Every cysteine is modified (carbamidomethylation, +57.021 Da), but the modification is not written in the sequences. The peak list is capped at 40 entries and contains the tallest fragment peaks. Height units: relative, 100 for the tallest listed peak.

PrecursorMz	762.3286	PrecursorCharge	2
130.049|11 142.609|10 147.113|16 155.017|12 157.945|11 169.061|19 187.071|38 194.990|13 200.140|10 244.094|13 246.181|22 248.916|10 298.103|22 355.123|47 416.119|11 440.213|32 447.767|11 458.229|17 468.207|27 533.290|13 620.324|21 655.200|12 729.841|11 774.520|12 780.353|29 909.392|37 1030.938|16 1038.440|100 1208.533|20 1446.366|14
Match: EGEGIEECSGTEVK (confidence 0.99)
Formula: C60H98N16O28S
Monoisotopic mass: 1522.6457 Da
Matched intensity: 67%
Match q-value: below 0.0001
Protein: Protein 4.1 (Epb41, P48193)
Protein positions: 174-187
Taxon: Mus musculus
Order not fixed by the main ion series: E1-G2, G4-I5, G10-E12
Fragment annotation:
130.049|11[?] 142.609|10[?] 147.113|16[y1] 155.017|12[?] 157.945|11[?] 169.061|19[b2-H2O] 187.071|38[b2] 194.990|13[?] 200.140|10[?] 244.094|13[int GEG] 246.181|22[y2] 248.916|10[?] 298.103|22[b3-H2O] 355.123|47[b4-H2O] 416.119|11[?] 440.213|32[?] 447.767|11[?] 458.229|17[?] 468.207|27[b5-H2O] 533.290|13[y5] 620.324|21[y6] 655.200|12[?] 729.841|11[?] 774.520|12[?] 780.353|29[y7] 909.392|37[y8] 1030.938|16[?] 1038.440|100[y9] 1208.533|20[y11] 1446.366|14[?]

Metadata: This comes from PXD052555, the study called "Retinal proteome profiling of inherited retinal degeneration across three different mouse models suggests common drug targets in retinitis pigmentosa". Species: Mus musculus. The sample: material: retina; genotype: wild type; health: healthy; time: postnatal day 38; setting: dark rearing to postnatal day 28, then cyclic light rearing for 9 days; sex: male. Protease used: trypsin. Measured on Q Exactive (HCD).